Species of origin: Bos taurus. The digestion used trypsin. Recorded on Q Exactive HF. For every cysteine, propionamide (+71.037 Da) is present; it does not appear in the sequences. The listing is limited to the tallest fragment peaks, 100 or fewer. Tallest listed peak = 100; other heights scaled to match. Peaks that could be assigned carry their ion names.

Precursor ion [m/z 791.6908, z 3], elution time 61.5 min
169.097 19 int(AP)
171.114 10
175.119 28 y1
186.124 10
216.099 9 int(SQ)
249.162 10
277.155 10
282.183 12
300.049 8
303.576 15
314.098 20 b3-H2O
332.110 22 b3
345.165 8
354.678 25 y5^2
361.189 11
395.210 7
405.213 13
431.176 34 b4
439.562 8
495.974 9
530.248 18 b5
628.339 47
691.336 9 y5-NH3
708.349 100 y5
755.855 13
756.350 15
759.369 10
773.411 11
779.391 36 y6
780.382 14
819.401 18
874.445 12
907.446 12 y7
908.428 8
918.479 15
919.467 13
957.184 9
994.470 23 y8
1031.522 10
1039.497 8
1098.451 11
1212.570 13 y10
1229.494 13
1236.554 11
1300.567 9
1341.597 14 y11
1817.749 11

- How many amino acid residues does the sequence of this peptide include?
  Residues: 21.

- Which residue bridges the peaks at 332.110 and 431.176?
  Peak-to-peak difference 99.066; matches valine (V), residue mass 99.068.

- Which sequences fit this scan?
  #1 DSEVVLCGGTESMSQAPYCVR | 99%

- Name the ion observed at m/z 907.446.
  The peak at m/z 907.446 is the ion y7, which here means the last 7 residues (QAPYCVR), charge 1+.